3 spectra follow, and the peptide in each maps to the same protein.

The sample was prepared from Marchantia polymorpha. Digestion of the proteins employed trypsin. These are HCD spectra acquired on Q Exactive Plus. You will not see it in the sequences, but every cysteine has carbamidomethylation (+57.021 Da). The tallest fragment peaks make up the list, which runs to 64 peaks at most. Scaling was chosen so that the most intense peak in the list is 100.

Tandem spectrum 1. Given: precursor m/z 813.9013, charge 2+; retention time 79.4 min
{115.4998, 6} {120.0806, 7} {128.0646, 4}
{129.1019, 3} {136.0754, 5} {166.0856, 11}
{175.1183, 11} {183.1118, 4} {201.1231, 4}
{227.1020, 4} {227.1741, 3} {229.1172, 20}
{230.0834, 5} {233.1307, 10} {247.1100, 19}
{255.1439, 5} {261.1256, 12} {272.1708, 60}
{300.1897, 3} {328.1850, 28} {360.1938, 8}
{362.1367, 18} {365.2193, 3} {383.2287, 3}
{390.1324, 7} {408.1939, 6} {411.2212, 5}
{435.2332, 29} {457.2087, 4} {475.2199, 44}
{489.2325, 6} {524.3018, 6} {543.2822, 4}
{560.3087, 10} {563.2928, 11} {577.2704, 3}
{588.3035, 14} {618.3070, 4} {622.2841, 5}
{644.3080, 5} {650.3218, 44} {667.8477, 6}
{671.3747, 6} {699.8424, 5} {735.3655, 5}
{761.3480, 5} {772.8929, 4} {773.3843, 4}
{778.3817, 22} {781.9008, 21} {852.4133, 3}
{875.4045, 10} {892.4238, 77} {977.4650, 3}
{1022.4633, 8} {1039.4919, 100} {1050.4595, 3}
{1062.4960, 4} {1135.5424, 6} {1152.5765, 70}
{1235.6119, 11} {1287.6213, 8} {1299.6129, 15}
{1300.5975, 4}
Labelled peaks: 175.1183 y1 +R, 272.1708 y2 +P, 435.2332 y3 +Y, 563.2928 y4 +Q, 650.3218 y5 +S, 778.3817 y6 +Q, 892.4238 y7 +N, 1039.4919 y8 +F, 1152.5765 y9 +L, 1299.6129 y10 +M(+15.99), 699.8424 y11^2 +V, 229.1172 b2 +LD, 328.1850 b3 +V, 475.2199 b4 +M(+15.99), 588.3035 b5 +L, 735.3655 b6 +F, 977.4650 b8 +NQ, 255.1439 y2-NH3, 761.3480 y6-NH3, 875.4045 y7-NH3, 1022.4633 y8-NH3, 1135.5424 y9-NH3, 1235.6119 y10-CH4SO, 667.8477 y11-CH4SO^2, 411.2212 b4-CH4SO, 457.2087 b4-H2O, 524.3018 b5-CH4SO, 671.3747 b6-CH4SO, 201.1231 a2, 300.1897 a3, 560.3087 a5, 781.9008 prec-CH4SO^2, 233.1307 internal M(+15.99)L-CO, 247.1100 internal VM(+15.99), 261.1256 internal M(+15.99)L, 360.1938 internal VM(+15.99)L, 362.1367 internal DVM(+15.99), 408.1939 internal M(+15.99)LF, 120.0806 Imm-F, 136.0754 Imm-Y
Potential peptides:
#1 LDVM(+15.99)LFNQSQYPR: near certain

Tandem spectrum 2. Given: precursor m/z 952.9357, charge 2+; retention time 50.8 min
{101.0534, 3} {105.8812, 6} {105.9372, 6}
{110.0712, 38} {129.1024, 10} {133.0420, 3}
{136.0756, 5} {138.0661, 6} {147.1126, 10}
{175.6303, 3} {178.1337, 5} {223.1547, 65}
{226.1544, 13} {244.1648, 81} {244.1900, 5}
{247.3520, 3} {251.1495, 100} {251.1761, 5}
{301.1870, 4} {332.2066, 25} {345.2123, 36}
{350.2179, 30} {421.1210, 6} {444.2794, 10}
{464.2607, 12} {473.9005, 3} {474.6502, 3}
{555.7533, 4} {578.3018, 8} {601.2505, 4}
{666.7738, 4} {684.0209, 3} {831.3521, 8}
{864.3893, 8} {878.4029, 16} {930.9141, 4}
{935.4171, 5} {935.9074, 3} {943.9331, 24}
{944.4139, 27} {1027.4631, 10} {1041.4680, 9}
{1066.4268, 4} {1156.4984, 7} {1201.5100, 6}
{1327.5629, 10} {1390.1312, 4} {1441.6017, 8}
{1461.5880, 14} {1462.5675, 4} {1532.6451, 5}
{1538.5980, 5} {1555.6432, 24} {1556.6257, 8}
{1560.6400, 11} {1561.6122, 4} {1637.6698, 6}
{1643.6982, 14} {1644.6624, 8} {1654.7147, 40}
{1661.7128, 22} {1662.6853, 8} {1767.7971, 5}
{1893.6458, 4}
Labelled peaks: 147.1126 y1 +K, 244.1648 y2 +P, 345.2123 y3 +T, 444.2794 y4 +V, 864.3893 y7 +CME, 1027.4631 y8 +Y, 1156.4984 y9 +E, 1327.5629 y11 +GN, 1441.6017 y12 +N, 1555.6432 y13 +N, 1654.7147 y14 +V, 1767.7971 y15 +L, 251.1495 b2 +HL, 350.2179 b3 +V, 464.2607 b4 +N, 578.3018 b5 +N, 878.4029 b8 +GNE, 1041.4680 b9 +Y, 1201.5100 b10 +C, 601.2505 b10^2, 666.7738 b11^2 +M, 1461.5880 b12 +E, 1560.6400 b13 +V, 1661.7128 b14 +T, 831.3521 b14^2, 129.1024 y1-H2O, 226.1544 y2-H2O, 332.2066 b3-H2O, 1643.6982 b14-H2O, 1644.6624 b14-NH3, 223.1547 a2, 943.9331 prec-H2O^2, 944.4139 prec-NH3^2, 421.1210 internal CME, 110.0712 Imm-H, 133.0420 Imm-C(cam), 136.0756 Imm-Y
Potential peptides:
#1 HLVNNGNEYCMEVTPK: near certain

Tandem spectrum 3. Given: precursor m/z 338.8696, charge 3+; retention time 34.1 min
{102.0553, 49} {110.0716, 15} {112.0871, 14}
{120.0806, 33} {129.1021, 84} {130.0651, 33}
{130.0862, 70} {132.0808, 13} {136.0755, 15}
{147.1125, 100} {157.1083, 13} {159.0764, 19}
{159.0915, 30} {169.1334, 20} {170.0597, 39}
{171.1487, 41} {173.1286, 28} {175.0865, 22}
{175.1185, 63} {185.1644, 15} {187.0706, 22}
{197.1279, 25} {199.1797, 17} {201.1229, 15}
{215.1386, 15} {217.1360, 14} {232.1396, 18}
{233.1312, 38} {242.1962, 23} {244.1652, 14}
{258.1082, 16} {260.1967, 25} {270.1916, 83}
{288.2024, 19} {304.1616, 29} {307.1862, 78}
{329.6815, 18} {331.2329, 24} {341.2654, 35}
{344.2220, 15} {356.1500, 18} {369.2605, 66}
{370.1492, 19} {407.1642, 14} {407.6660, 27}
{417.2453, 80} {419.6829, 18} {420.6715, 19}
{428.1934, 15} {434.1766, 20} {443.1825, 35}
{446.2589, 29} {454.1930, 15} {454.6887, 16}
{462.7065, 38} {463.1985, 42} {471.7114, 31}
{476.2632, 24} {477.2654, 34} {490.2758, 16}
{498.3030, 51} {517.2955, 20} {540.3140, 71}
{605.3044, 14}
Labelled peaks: 147.1125 y1 +K, 260.1967 y2 +L, 331.2329 y3 +A, 446.2589 y4 +D, 517.2955 y5 +A, 270.1916 b2 +RL, 369.2605 b3 +V, 498.3030 b4 +E, 129.1021 y1-H2O, 130.0862 y1-NH3, 242.1962 a2, 341.2654 a3, 258.1082 internal ADA, 102.0553 Imm-E, 112.0871 Imm-R-NH3
Potential peptides:
#1 RLVEADALK: near certain

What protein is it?
UTP--glucose-1-phosphate uridylyltransferase (AXG93_267s1180, A0A176VMI2).

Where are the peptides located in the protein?
LDVMLFNQSQYPR (160-172), HLVNNGNEYCMEVTPK (240-255), RLVEADALK (311-319).

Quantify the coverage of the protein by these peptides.
Residue count: 38 covered of 476 total (8%).